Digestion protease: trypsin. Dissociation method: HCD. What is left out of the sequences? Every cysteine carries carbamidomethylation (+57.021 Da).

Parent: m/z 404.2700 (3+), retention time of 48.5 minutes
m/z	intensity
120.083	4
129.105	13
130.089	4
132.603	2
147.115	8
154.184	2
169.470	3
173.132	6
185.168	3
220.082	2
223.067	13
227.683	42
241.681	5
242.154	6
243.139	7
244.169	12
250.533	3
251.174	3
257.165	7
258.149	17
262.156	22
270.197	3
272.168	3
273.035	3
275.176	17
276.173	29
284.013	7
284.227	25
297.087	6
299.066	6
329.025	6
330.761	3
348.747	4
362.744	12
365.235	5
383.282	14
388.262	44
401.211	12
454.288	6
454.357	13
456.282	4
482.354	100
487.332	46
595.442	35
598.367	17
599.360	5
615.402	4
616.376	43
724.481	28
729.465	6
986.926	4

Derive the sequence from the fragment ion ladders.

Charge 3+ and m/z 404.2700 put the neutral mass of the precursor at 1209.788 Da.

y series, reading in from the C-terminus, initial value water plus a proton (19.018):
y1 147.115: +128.097 = K
y2 275.176: +128.061 = Q
y3 388.262: +113.086 = L/I
y4 487.332: +99.070 = V
y5 616.376: +129.044 = E
y6 729.465: +113.089 = L/I
From the end of the y ladder to the whole peptide (MH+): 481.33 = an unassigned stretch

b series, N-terminal residue first, counted from a proton (1.007):
b2 270.197: +269.190 = a mass that would fit L/I + R
b3 383.282: +113.085 = L/I
b4 482.354: +99.072 = V
b5 595.442: +113.088 = L/I
b6 724.481: +129.039 = E

From these steps alone: [269.190 Da]LVLEVLQK. L = Leu or Ile.

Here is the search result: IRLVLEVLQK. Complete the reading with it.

The gap of 269.190 is IR, calculated 269.185.
Whole peptide: calculated 1209.781 Da, measured 1209.788.

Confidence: 0.99
Identified fragments: y1 147.115, y2 275.176, y3 388.262, y4 487.332, y4^2 244.169, y5 616.376, y6 729.465, y6^2 365.235, b2 270.197, b3 383.282, b4 482.354, b4^2 241.681, b5 595.442, b6 724.481, b6^2 362.744, y1-18 129.105, y1-17 130.089, y2-18 257.165, y2-17 258.149, y5-18 598.367, a4 454.357, LQ internal 242.154, LE internal 243.139